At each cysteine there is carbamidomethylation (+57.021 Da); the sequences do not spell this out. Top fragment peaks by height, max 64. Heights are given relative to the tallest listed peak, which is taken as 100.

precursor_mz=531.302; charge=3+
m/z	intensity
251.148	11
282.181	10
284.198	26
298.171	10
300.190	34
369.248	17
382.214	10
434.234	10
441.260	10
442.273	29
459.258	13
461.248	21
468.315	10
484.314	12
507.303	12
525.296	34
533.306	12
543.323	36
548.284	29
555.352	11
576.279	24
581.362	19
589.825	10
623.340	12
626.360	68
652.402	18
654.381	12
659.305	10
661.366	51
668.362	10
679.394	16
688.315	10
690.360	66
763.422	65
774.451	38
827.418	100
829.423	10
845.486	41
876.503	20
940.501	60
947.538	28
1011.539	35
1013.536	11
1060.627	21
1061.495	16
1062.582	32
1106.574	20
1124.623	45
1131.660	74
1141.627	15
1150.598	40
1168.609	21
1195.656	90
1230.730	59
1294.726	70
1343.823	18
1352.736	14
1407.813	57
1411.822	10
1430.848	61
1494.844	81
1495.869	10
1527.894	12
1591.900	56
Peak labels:
442.27  y4
543.32  y5
690.36  y6
827.42  y7
940.50  y8
1011.54  y9
1124.62  y10
1195.66  y11
1294.73  y12
1407.81  y13
1494.84  y14
581.36  b6
652.40  b7
525.30  b10^2
626.36  y6-CH4SO
763.42  y7-CH4SO
876.50  y8-CH4SO
947.54  y9-CH4SO
1060.63  y10-CH4SO
1131.66  y11-CH4SO
589.83  y11-NH3^2
1230.73  y12-CH4SO
1430.85  y14-CH4SO
1591.90  precursor
282.18  SLV-H2O internal
284.20  LVA internal
300.19  SLV internal
369.25  ALAL internal
Proposed peptides: {"PSLVALALHM[Oxidation]TPGLR": "confident, 99%"}
Calculated mass: 1590.8916 Da; Matched intensity: 67%; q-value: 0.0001; Protein's organism: Mus musculus; Observed mass: 1590.884 Da; Residues whose order the peaks leave open: P12-R15

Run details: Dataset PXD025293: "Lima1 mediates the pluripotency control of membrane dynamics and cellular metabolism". The sample was sourced from Mus musculus. Digestion of the proteins employed trypsin. These spectra were measured on timsTOF Pro. Note that fragments of known charge are reported as if singly charged.